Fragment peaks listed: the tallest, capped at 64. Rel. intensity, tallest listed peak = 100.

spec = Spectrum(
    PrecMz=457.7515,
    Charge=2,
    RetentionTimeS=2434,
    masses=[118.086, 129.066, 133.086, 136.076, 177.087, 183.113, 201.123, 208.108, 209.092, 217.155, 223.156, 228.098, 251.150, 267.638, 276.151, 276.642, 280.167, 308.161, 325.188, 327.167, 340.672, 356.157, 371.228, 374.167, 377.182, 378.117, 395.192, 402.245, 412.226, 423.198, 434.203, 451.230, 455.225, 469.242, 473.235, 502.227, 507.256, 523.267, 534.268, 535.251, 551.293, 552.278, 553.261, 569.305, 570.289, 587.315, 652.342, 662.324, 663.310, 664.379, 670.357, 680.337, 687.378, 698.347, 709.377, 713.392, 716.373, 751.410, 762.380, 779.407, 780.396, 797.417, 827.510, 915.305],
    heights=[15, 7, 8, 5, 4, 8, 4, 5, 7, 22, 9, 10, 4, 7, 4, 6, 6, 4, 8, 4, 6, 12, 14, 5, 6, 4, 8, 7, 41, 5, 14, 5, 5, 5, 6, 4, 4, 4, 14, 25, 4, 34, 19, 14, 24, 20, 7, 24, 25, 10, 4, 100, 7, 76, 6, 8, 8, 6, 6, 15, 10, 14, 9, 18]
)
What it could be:
* QPVSGTQVV [high]
Modifications: none; Elemental formula: C39H67N11O14; Precursor error: +1.7 ppm; Matched intensity: 47%; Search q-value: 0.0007; From protein: Nuclear transcription factor Y subunit gamma (NFYC, Q13952); Protein's organism: Homo sapiens; Residues whose order the peaks leave open: Q1-V3, S4-G5
Peak identities: y1+ at 118.086 | b2-H2O+ at 208.108 | b2-NH3+ at 209.092 | y2+ at 217.155 | b3-NH3+ at 308.161 | b3+ at 325.188 | internal SGTQ at 374.167 | b4-NH3+ at 395.192 | b5-H2O+ at 451.230 | b5+ at 469.242 | b6-H2O+ at 552.278 | b6-NH3+ at 553.261 | b6+ at 570.289 | a7+ at 670.357 | b7-H2O+ at 680.337 | b7+ at 698.347 | b8-H2O+ at 779.407 | b8-NH3+ at 780.396 | b8+ at 797.417

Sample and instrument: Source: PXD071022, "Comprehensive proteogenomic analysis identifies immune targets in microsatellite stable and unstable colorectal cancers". In terms of species, the sample is from Homo sapiens. Sample details: material: primary tumor tissue (colon); clinical group: colorectal adenocarcinoma; extract: HLA class I peptides (W6/32 immunoprecipitation). Protease treatment was omitted before the peptides were measured. The instrument used was Orbitrap Ascend.